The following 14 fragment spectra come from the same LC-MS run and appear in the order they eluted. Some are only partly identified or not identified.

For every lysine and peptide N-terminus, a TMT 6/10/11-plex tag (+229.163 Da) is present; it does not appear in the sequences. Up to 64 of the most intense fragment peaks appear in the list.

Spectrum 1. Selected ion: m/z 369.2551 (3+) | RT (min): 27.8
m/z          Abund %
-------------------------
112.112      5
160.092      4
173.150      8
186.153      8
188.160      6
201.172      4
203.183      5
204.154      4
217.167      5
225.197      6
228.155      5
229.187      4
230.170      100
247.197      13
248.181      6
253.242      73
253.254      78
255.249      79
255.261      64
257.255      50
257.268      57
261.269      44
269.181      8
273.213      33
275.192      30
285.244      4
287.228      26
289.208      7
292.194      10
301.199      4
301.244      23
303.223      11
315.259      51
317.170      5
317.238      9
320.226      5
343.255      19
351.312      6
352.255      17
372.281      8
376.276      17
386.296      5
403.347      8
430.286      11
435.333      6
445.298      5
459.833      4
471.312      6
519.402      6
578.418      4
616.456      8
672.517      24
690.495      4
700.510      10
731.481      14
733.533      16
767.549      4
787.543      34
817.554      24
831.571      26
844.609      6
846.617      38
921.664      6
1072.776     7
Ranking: none found

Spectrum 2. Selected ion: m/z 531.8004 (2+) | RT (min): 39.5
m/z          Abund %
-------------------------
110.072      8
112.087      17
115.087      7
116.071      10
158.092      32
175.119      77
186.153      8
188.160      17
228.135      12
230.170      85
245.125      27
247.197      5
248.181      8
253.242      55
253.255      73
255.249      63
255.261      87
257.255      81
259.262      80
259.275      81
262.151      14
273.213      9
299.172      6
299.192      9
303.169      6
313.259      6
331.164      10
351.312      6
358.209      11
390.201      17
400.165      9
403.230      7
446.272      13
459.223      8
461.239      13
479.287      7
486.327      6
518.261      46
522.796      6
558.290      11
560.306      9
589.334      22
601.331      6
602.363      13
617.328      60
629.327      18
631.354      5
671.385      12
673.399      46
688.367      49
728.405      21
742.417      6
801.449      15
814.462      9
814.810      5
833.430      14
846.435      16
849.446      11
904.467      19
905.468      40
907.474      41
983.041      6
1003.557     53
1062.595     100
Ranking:
1) AMQQISR (moderate, 75%)
2) none of these (very low, 25%)
Ions assigned: 175.12: y_1, 262.15: y_2, 631.35: y_5, 560.31: b_3, 688.37: b_4, 801.45: b_5, 158.09: y_1-17, 245.13: y_2-17, 358.21: y_3-17, 273.21: a_1, 522.80: parent-18^2, 1062.60: parent, 112.09: Imm-R-17, 230.17: whole tag

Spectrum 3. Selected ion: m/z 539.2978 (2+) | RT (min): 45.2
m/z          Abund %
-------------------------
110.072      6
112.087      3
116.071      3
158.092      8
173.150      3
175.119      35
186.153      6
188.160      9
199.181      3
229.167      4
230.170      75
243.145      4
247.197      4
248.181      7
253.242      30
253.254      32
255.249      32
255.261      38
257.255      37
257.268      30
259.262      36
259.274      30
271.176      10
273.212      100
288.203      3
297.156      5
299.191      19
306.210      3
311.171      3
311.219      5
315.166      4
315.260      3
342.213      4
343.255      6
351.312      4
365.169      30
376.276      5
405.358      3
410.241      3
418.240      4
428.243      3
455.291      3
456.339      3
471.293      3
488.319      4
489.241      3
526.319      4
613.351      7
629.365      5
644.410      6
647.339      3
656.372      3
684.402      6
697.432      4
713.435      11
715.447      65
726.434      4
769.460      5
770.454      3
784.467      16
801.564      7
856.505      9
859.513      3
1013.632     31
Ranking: unidentified

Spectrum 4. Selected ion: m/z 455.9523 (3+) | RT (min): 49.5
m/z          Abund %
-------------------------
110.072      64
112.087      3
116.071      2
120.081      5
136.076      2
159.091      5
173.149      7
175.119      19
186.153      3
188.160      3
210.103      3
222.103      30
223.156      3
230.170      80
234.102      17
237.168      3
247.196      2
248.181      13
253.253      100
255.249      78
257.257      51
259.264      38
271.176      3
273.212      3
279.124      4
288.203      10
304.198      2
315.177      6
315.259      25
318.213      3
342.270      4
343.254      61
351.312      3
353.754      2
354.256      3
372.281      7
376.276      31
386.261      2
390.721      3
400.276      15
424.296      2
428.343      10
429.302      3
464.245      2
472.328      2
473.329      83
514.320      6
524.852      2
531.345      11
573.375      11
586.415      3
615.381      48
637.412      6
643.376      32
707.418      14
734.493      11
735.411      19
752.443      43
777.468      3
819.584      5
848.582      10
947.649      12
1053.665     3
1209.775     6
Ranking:
1) GLGWHLPK (low, 55%)
2) none of these (low, 45%)
Ions assigned: 376.28: y_1, 473.33: y_2, 237.17: y_2^2, 586.42: y_3, 400.28: b_2, 643.38: b_4, 390.72: b_5^2, 372.28: a_2, 429.30: a_3, 615.38: a_4, 110.07: Imm-H, 159.09: Imm-W, 230.17: whole tag

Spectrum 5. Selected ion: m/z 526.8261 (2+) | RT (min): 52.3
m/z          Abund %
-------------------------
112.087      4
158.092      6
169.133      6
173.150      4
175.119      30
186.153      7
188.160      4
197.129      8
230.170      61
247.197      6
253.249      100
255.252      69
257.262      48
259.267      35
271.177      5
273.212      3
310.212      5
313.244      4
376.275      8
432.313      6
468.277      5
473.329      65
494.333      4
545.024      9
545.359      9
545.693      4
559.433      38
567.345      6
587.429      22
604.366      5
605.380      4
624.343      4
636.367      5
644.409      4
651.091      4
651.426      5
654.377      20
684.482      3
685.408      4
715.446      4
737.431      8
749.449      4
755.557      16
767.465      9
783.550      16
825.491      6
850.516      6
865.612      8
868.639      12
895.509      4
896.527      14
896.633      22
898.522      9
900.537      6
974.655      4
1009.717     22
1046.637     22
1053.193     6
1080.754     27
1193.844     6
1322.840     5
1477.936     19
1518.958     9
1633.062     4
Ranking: no confident match
Several fragments fit a peptide of similar m/z: KPVILALARPDPK (4+, m/z 527.10): 376.28: y_1, 473.33: y_2, 684.48: b_2, 685.41: y_4, 783.55: b_3, 896.63: b_4, 1009.72: b_5, 1080.75: b_6, 1193.84: b_7, 1322.84: y_10, 1518.96: y_12, 1633.06: b_11

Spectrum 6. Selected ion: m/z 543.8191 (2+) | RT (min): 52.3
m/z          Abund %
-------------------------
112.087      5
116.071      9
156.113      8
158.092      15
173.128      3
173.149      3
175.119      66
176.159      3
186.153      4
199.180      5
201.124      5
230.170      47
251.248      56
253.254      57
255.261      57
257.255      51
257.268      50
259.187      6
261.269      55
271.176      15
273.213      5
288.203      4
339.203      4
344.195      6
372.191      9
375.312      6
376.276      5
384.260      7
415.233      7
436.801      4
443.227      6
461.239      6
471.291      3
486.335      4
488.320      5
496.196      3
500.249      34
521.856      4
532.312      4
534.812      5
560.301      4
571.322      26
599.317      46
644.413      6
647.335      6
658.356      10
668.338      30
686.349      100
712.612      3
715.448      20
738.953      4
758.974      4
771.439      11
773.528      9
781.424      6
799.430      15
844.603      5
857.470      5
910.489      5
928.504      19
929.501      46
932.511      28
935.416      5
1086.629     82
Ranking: unknown

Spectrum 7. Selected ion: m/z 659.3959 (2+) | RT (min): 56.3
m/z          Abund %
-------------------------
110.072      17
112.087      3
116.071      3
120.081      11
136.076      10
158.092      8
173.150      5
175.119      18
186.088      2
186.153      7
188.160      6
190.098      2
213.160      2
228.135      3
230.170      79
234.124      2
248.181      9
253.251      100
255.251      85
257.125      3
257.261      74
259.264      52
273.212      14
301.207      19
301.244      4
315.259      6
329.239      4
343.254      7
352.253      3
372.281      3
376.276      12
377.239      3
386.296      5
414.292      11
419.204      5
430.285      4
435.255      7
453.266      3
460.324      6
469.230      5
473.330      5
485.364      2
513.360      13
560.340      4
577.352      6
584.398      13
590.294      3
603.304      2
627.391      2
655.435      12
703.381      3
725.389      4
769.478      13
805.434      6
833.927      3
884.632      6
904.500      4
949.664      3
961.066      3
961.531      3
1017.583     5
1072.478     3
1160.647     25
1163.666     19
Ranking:
1) ALVAANLNFR (high, 95%)
Chemical formula: C57[13C]4H101N16[15N]O15 | Monoisotopic mass: 1316.7768 Da | Precursor mass error: +0.4 ppm | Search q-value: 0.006 | Protein: glucan endo-1,3-beta-D-glucosidase (KIW84_071850, A0A9D4ZU95) | Species: Pisum sativum
Ions assigned: 175.12: y_1, 805.43: y_7, 904.50: y_8, 1017.58: y_9, 301.21: b_1, 414.29: b_2, 513.36: b_3, 584.40: b_4, 655.44: b_5, 769.48: b_6, 158.09: y_1-17, 419.20: y_3-17, 273.21: a_1, 386.30: a_2, 485.36: a_3, 257.13: int. AAN, 112.09: Imm-R-17, 120.08: Imm-F, 230.17: whole tag

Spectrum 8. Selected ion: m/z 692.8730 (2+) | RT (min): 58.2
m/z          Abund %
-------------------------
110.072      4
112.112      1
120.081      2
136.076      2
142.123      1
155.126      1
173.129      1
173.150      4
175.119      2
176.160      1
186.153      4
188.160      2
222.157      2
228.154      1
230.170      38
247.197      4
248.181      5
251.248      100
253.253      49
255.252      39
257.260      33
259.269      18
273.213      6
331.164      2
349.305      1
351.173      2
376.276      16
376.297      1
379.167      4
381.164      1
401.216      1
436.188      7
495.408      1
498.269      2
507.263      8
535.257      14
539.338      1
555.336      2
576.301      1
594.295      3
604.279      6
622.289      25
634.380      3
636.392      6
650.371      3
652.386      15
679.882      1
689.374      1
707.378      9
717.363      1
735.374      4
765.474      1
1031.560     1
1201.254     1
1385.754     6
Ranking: no peptide assigned

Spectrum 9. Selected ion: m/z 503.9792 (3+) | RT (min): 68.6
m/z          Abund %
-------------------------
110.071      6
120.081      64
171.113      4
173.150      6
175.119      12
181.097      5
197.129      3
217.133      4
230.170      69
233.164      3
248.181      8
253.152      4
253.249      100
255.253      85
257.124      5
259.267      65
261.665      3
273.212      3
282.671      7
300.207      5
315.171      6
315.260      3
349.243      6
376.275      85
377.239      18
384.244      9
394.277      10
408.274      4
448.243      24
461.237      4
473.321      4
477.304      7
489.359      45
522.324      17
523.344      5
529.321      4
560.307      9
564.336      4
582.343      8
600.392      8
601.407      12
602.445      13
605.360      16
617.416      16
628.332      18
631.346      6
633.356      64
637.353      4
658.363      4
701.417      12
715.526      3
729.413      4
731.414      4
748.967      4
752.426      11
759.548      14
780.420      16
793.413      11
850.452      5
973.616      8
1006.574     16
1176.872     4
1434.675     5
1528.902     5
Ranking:
1) FQQFLQIK (high, 95%)
Chemical formula: C67[13C]8H118N14[15N]2O16 | Monoisotopic mass: 1508.9121 Da | Precursor mass error: +2.4 ppm | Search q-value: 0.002 | Protein: N-acyl-aliphatic-L-amino acid amidohydrolase (KIW84_063189, A0A9D4W897) | Species: Pisum sativum
Ions assigned: 376.28: y_1, 489.36: y_2, 617.42: y_3, 377.24: b_1, 633.36: b_3, 780.42: b_4, 600.39: y_3-17, 349.24: a_1, 477.30: a_2, 605.36: a_3, 752.43: a_4, 120.08: Imm-F, 230.17: whole tag

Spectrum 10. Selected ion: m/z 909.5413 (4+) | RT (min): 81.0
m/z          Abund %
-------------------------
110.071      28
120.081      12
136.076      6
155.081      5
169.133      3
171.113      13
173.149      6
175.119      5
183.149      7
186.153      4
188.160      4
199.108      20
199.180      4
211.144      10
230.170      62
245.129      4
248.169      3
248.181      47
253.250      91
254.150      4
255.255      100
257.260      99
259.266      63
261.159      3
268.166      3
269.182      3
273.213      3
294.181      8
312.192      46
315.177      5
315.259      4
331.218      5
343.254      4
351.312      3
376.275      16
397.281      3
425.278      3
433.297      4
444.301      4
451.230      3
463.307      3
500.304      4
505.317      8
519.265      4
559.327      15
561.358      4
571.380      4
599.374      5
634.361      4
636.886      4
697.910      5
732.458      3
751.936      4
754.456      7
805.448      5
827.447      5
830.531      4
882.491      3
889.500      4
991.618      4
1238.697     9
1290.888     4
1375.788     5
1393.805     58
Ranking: not identified

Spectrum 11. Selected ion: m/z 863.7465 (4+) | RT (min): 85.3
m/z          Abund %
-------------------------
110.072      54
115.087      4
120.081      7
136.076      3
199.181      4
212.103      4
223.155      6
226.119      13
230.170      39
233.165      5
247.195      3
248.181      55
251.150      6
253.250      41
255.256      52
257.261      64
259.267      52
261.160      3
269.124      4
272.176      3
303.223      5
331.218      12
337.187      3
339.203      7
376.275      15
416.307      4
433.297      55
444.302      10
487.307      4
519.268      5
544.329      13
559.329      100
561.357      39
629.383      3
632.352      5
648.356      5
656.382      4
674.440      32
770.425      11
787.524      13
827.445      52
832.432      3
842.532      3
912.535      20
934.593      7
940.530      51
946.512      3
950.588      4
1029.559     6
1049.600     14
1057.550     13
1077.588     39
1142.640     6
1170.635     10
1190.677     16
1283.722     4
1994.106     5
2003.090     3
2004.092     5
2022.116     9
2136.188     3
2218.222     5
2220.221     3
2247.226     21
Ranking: unassigned

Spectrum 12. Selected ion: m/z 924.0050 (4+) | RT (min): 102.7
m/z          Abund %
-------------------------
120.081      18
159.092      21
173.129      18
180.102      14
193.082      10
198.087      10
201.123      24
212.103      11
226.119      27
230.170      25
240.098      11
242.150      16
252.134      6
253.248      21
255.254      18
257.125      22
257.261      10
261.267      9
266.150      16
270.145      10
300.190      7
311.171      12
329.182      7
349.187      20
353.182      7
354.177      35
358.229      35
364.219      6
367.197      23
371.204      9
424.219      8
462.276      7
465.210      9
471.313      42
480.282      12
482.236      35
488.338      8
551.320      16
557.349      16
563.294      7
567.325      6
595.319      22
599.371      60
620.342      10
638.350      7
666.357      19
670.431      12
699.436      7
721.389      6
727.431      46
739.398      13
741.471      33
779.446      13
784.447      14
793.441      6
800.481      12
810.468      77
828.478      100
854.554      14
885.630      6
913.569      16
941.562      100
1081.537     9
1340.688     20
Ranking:
1) QLQQTLPPATLASTWSSLQPQQQIALQSILSS (low, 60%)
2) none of these (low, 40%)
Ions assigned: 193.08: y_2, 358.23: b_1, 471.31: b_2, 599.37: b_3, 727.43: b_4, 828.48: b_5, 941.56: b_6, 810.47: b_5-18, 699.44: a_4, 800.48: a_5, 913.57: a_6, 252.13: int. PAT-18, 266.15: int. PPA, 270.15: int. PAT, 311.17: int. SLQ-18, 329.18: int. SLQ, 354.18: int. QPQ, 367.20: int. PPAT, 480.28: int. PPATL, 482.24: int. QPQQ, 551.32: int. PPATLA, 595.32: int. PQQQI, 666.36: int. PQQQIA, 159.09: Imm-W, 230.17: whole tag

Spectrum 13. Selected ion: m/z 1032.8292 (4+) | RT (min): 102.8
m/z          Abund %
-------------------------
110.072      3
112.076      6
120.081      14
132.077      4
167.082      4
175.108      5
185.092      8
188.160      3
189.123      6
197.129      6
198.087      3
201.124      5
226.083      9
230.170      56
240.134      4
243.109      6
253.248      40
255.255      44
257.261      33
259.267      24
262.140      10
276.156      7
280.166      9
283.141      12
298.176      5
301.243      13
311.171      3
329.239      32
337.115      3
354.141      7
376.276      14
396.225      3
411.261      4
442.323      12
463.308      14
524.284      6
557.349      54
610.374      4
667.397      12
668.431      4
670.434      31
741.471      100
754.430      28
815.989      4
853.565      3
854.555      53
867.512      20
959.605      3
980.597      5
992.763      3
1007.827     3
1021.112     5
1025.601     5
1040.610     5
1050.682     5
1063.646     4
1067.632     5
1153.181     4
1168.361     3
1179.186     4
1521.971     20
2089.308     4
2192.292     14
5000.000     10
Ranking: not identified

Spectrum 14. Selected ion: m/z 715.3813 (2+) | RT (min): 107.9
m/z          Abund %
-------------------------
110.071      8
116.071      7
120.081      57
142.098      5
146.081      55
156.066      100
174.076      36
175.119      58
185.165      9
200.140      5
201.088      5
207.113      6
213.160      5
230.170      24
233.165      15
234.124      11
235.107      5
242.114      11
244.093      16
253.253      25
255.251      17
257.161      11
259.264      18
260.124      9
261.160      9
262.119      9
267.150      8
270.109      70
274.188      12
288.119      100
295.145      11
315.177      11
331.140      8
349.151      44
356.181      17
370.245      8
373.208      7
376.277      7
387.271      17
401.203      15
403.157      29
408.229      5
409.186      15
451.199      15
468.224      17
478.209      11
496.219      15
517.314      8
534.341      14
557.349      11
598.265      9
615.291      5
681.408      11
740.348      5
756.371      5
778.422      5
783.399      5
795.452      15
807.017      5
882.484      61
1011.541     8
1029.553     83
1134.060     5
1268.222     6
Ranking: no peptide assigned

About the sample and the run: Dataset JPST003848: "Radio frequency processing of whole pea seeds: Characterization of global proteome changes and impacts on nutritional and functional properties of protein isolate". The sample was prepared from Lathyrus oleraceus subsp. oleraceus. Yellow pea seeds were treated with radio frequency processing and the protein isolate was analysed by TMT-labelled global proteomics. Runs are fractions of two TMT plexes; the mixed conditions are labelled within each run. Experimental condition: material: seed protein isolate. Digestion enzyme: trypsin. Tandem mass spectra were obtained on Q Exactive.